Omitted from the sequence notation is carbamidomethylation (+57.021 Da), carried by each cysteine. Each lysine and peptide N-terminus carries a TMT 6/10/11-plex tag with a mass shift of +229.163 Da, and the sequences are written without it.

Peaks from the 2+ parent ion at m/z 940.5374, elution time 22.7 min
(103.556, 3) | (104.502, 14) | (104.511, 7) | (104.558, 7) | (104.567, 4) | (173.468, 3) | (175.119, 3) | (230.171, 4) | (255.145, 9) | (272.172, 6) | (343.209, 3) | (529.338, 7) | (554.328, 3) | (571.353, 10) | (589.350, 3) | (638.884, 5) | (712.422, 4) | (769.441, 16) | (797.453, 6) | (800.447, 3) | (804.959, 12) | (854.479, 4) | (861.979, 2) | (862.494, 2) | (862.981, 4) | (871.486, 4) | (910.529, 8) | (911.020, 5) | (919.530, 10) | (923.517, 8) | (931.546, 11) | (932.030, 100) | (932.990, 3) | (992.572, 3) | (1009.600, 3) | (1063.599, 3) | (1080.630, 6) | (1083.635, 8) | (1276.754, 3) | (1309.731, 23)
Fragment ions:
y1 +R 175.119
y2 +P 272.172
y3 +A 343.209
y7 800.447
y8 +A 871.486
y10 +LV 1083.635
y12 +PE 1309.731
b3 +ANR 571.353
b5 +PE 797.453
b6 +L 910.529
b7 +V 1009.600
b8 +A 1080.630
b9++ +P 589.350
b10 +V 1276.754
b10++ 638.884
b11++ +F 712.422
b12++ +N 769.441
b13++ +A 804.959
y2-NH3 255.145
b3-NH3 554.328
b7-NH3 992.572
prec-NH3++ 932.030
tag ion 230.171
Likeliest peptide: ANRPELVAPVFNAPR (99%)
Modified residues: only the fixed ones
Calculated mass: 1879.0631 Da
Share of listed intensity explained: 71%
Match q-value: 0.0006
Order not fixed by the main ion series: A1-R3, P4-E5

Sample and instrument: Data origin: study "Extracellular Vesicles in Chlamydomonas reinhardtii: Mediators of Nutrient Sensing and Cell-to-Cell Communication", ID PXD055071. Species sampled: Chlamydomonas reinhardtii. Sample conditions: material: extracellular vesicles from culture medium. The digest was prepared with trypsin. How were the spectra acquired? On Orbitrap Fusion, using HCD.